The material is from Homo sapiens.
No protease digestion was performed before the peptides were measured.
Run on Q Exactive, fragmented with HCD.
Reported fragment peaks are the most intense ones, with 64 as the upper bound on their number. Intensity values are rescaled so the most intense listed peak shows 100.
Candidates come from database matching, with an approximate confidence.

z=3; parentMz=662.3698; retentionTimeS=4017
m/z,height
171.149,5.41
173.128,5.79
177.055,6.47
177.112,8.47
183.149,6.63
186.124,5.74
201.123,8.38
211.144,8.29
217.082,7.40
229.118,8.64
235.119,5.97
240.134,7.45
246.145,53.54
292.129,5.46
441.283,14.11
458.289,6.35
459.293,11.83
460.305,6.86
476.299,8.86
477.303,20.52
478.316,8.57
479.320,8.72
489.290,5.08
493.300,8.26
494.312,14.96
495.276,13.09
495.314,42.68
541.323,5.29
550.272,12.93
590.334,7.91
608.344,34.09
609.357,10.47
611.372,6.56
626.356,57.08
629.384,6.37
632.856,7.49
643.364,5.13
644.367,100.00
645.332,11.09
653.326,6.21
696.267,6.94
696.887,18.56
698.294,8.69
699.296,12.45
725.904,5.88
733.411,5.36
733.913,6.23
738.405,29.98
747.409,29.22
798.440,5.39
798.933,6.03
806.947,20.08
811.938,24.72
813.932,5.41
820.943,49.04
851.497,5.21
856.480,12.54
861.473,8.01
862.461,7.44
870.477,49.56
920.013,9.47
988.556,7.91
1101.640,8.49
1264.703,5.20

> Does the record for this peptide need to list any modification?
Yes, it has cyclisation to pyroglutamate on the N-terminus.

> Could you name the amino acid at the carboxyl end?
It is glutamine (Q).

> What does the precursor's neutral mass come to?
It comes to 1984.088 Da, via (m/z − 1.00728) × 3.

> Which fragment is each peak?
246.145 → y(2)
851.497 → b(7)
988.556 → b(8)
1101.640 → b(9)
1264.703 → b(10)
632.856 → b(10)^2+
696.887 → b(11)^2+
747.409 → b(12)^2+
820.943 → b(13)^2+
870.477 → b(14)^2+
920.013 → b(15)^2+
229.118 → y(2)-NH3
811.938 → b(13)-H2O^2+
861.473 → b(14)-H2O^2+

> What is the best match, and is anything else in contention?
[-17.0265]-QLQKKEIHLYQTFVVQ
Estimated probability: 99%
Lower-ranked matches: none close

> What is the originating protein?
Cytokine receptor common subunit gamma (IL2RG, P31785), residues 116 to 131.